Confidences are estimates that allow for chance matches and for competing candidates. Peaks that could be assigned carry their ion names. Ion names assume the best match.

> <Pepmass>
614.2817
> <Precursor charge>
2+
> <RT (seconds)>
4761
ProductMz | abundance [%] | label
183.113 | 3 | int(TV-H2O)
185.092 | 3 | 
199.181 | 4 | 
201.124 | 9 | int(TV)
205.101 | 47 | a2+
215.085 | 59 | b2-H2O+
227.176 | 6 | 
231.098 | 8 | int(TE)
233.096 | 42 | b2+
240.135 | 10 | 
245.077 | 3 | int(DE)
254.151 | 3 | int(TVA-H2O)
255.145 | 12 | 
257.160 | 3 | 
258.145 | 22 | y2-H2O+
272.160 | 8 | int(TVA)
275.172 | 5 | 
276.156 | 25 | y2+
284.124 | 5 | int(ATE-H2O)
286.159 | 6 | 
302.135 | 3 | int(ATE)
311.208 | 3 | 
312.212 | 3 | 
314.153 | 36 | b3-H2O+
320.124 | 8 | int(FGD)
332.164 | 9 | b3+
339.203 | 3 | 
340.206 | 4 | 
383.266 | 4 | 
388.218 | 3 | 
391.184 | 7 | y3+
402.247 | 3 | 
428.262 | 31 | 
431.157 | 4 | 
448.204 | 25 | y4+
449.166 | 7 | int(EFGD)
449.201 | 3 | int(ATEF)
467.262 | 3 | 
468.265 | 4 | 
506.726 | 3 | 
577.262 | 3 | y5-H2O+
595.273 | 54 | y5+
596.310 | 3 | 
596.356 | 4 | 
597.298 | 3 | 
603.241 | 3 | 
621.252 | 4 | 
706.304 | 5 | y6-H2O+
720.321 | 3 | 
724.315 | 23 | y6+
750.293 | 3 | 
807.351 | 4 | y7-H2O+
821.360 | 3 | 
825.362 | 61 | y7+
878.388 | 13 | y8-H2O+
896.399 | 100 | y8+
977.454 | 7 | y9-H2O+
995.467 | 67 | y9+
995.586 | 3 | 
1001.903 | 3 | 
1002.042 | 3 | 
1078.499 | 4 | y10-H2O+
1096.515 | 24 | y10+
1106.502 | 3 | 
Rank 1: MTVATEFGDEK (confidence 99%)
PTMs: none; Precursor mass error: -0.0 ppm; Intensity explained: 82%; Bonds covered: 9 of 10; Species: Chlorobaculum tepidum; Observed mass: 1226.549 Da; Residues whose order the peaks leave open: E10-K11

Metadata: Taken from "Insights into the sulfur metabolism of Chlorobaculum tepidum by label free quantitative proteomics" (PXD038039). The origin of the sample is Chlorobaculum tepidum TLS. Label-free proteomics of the green sulfur bacterium Chlorobaculum tepidum at different metabolic states: sulfur production (10 h), start (20 h) and end (40 h) of sulfur consumption after incubation. Whole cell lysates and purified extracellular sulfur globules were analysed. Conditions of this sample: material: whole cell lysate; time: 40 hours post incubation. Protein cleavage by trypsin. Ion dissociation was performed by HCD.